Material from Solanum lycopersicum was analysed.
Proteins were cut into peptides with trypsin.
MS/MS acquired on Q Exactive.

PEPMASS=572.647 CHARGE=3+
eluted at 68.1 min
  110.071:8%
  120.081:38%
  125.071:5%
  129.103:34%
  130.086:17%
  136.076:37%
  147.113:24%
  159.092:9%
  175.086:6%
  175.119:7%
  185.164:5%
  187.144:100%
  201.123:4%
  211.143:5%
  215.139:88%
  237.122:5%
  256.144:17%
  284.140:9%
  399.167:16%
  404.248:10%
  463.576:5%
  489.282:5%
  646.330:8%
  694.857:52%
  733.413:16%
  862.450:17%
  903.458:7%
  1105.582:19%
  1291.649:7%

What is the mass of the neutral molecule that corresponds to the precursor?
1714.919 Da, obtained as 3 × (m/z − 1.00728).

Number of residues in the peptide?
Its length is 15 residues.

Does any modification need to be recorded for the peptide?
Nope.

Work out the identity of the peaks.
ion	m/z
y1	147.113
y4	404.248
y7	733.413
y8	862.450
y10	1105.582
y11	1291.649
y11^2+	646.330
y12^2+	694.857
y12^3+	463.576
b2	215.139
y1-H2O	129.103
y1-NH3	130.086
a2	187.144
TV internal	201.123
IP internal	211.143
PW-CO internal	256.144
PW internal	284.140
PWD internal	399.167
imm(W)	159.092

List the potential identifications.
TLIPWDKETVEASVK
Confidence: high, 99%